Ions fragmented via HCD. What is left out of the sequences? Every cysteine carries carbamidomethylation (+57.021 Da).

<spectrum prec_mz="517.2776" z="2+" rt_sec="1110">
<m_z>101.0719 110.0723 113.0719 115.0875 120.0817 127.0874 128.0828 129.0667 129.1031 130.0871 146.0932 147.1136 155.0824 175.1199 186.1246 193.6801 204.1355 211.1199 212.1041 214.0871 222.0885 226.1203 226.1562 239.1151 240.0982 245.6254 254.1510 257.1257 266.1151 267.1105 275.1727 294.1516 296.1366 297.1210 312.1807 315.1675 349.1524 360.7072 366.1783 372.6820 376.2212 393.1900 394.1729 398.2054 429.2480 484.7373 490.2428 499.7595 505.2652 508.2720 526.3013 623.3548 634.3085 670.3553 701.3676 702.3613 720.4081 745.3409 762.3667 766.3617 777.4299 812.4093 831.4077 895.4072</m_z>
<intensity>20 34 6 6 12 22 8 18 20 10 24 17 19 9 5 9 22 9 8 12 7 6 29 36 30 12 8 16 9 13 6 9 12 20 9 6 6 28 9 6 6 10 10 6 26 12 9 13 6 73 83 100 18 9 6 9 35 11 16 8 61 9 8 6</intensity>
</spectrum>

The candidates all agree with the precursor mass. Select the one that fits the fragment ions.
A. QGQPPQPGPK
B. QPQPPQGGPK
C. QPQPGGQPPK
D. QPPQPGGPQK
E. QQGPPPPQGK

Answer: E
Tally of matched b and y ions: 6 for A, 2 for B, 3 for C, 4 for D and 11 for E.

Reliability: 0.99
Interpreted peaks: y1 (147.1136); y2 (204.1355); y4 (429.2480); y5 (526.3013); y6 (623.3548); y6^2 (312.1807); y7 (720.4081); y7^2 (360.7072); y8 (777.4299); b2 (257.1257); b7 (702.3613); y1-H2O (129.1031); y1-NH3 (130.0871); y2-H2O (186.1246); y3-NH3 (315.1675); b2-H2O (239.1151); b2-NH3 (240.0982); b3-H2O (296.1366); b3-NH3 (297.1210); b4-H2O (393.1900); b4-NH3 (394.1729); b5-H2O (490.2428); b8-H2O (812.4093); a1 (101.0719); p-H2O^2 (508.2720); int GP-CO (127.0874); int GP (155.0824); int PQ (226.1203)